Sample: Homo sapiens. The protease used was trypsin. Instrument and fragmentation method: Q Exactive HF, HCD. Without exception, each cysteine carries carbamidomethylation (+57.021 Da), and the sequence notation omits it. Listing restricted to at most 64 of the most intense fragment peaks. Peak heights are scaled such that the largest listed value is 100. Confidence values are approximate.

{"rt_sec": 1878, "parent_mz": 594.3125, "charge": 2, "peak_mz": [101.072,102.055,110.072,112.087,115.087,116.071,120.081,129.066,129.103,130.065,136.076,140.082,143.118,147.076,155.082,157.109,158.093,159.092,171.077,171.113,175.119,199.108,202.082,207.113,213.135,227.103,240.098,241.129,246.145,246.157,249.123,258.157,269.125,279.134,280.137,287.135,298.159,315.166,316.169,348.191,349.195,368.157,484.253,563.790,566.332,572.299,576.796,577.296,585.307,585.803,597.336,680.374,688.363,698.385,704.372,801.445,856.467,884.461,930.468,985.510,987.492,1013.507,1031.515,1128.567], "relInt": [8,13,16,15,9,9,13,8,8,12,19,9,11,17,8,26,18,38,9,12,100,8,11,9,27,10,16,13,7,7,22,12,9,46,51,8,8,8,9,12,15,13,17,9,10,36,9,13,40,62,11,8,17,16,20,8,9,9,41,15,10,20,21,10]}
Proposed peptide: RTPELTWER (prob. 0.99)
Formula: C52H82N16O16
Monoisotopic mass: 1186.6095 Da
Backbone bonds with an ion: 7 of 8
Observed mass: 1186.610 Da
Labelled peaks: imm(E) (102.055), imm(R-NH3) (112.087), y1-H2O (157.109), y1-NH3 (158.093), imm(W) (159.092), TP-CO internal (171.113), y1 (175.119), TP internal (199.108), PE internal (227.103), b2-NH3 (241.129), b2 (258.157), y2-NH3 (287.135), b4 (484.253), precursor-H2O++ (585.307), precursor-NH3++ (585.803), b5 (597.336), b6-H2O (680.374), b6 (698.385), y5 (704.372), a7 (856.467), b7 (884.461), y7 (930.468), a8 (985.510), b8 (1013.507), y8 (1031.515)